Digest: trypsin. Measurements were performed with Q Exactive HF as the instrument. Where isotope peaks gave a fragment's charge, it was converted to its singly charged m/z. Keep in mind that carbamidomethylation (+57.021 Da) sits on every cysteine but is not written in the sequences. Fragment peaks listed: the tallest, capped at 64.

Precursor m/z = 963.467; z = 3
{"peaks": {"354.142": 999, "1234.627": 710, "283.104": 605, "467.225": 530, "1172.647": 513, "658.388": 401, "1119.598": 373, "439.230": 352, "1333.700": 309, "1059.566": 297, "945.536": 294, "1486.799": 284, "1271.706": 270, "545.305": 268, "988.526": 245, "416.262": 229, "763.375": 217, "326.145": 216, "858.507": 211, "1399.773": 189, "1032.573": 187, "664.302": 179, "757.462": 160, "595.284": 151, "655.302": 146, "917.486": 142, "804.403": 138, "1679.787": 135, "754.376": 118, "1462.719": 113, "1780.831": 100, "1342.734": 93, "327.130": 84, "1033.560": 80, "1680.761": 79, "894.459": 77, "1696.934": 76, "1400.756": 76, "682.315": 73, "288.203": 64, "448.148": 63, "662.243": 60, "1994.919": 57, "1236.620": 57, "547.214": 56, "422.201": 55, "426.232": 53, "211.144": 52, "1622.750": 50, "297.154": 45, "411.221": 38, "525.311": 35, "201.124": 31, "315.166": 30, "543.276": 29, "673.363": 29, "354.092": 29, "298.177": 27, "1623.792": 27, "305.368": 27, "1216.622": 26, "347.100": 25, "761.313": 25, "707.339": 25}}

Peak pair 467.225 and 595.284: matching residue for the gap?
The two peaks differ by 128.059; this matches glutamine (Q), residue mass 128.059.

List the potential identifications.
1) (pyro)-QGNAIQSVIDVTGCEVDSSSTVLEQLR (99%)

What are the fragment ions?
201.124: internal VT
283.104: b3
288.203: y2
297.154: internal QSV-18
315.166: internal QSV
326.145: a4
347.100: internal GCE
354.142: b4
416.262: y3
439.230: a5
448.148: internal TGCE
467.225: b5
545.305: y4
595.284: b6
658.388: y5
664.302: b7-18
682.315: b7
757.462: y6
763.375: b8-18
858.507: y7
894.459: b9
945.536: y8
1032.573: y9
1119.598: y10
1216.622: y11-18
1234.627: y11
1333.700: y12
1622.750: y14
1679.787: y15
1780.831: y16
1994.919: y18

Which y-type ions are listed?
y2, y3, y4, y5, y6, y7, y8, y9, y10, y11, y12, y14, y15, y16 and y18.

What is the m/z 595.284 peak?
Assignment for m/z 595.284: b6, i.e. the first 6 residues (QGNAIQ), charge 1+.

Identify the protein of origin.
Isochorismatase family protein family (BJF96_g991, A0AA45AQY0), residues 216 to 242 (not unique: other genes encoding it, 1).